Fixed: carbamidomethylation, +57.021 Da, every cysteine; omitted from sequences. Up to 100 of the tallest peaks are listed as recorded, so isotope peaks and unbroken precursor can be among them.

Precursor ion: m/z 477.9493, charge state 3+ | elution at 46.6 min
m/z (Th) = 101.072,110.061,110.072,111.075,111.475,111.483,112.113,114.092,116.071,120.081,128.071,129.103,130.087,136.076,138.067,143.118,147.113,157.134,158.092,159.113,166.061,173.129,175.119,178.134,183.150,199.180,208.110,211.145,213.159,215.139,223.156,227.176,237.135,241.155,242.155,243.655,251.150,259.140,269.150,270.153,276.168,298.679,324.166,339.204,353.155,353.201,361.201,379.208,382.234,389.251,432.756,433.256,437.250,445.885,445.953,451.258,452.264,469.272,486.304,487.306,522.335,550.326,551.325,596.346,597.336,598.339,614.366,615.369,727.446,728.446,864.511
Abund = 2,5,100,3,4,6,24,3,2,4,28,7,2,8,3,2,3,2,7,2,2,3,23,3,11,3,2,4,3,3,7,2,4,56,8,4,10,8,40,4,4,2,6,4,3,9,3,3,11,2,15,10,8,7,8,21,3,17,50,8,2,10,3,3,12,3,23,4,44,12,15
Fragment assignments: 175.119 = y1, 276.168 = y2, 389.251 = y3, 486.304 = y4, 243.655 = y4^2+, 614.366 = y5, 727.446 = y6, 864.511 = y7, 432.756 = y7^2+, 269.150 = b2, 382.234 = b3, 353.201 = b6^2+, 158.092 = y1-NH3, 259.140 = y2-NH3, 596.346 = y5-H2O, 597.336 = y5-NH3, 298.679 = y5-H2O^2+, 451.258 = b4-H2O, 550.326 = b5-H2O, 112.113 = a1, 241.155 = a2, 183.150 = PI-CO internal, 211.145 = PI internal, 215.139 = IT internal, 223.156 = HL-CO internal, 237.135 = VH internal, 251.150 = HL internal, 324.166 = SVH internal, 339.204 = LQP internal, 379.208 = HLQ internal, 437.250 = LSVH internal, 101.072 = imm(Q), 110.072 = imm(H), 111.075 = imm(H) 13C, 270.153 = b2 13C, 433.256 = y7^2+ 13C, 452.264 = b4-H2O 13C, 487.306 = y4 13C, 551.325 = b5-H2O 13C, 598.339 = y5-NH3 13C, 615.369 = y5 13C, 728.446 = y6 13C
Candidates, best first: {"(+26.02)-LELSVHLQPITR": 0.90}
Intensity explained: 80% | Bond coverage: 9 of 11 | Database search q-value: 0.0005 | Protein's organism: Homo sapiens | Observed mass: 1430.826 Da | Stretches of unproven order: L1-E2, S4-V5

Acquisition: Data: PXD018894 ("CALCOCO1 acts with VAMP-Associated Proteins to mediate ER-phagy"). organism=Homo sapiens. Recorded for this sample: strain: Flp-In T-REx HEK293; material: cell lysate; genotype: stable expression of EGFP-CALCOCO1; treatment: bait: EGFP-CALCOCO1; extract: GFP immunoprecipitate. The sample was digested using trypsin. Spectra were recorded on Q Exactive using HCD fragmentation.